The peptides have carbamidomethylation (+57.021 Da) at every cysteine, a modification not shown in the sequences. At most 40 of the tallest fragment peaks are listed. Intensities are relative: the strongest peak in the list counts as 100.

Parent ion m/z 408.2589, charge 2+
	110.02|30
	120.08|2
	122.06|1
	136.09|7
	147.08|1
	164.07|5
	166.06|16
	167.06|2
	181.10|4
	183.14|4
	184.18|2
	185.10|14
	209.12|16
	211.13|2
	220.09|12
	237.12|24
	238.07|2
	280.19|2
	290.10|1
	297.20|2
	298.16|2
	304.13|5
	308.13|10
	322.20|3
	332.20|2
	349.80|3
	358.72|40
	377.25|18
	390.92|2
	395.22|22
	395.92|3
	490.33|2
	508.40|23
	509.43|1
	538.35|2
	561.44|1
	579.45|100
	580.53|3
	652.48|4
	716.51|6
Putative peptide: VHAIPLR(+10)
Conf.: almost certain, 99%
Chemical formula: C31[13C]6H64N8[15N]4O8; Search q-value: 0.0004; Order taken from the database: P5-L6
Peaks accounted for: {"110.02": "Imm-H", "185.10": "y1", "209.12": "a2", "211.13": "b4²⁺", "220.09": "b2-NH3", "237.12": "b2", "308.13": "b3", "358.72": "y6²⁺", "377.25": "y3-H2O", "395.22": "y3", "508.40": "y4", "509.43": "y4+i", "579.45": "y5", "580.53": "y5+i", "716.51": "y6"}

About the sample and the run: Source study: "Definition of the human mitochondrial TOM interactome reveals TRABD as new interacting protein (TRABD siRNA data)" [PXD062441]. The sample derives from Homo sapiens. Sample details: strain: HEK293 Flp-In T-REx; material: whole cell lysate; medium: SILAC DMEM high glucose with 10% dialyzed FBS; time: 72 h after siRNA transfection; silac mix: TRABD siRNA versus non-targeting siRNA. The proteins underwent trypsin digestion. Tandem mass spectra were obtained on Orbitrap Ascend by means of HCD fragmentation. MS2 resolution: low (0.5 m/z tolerance).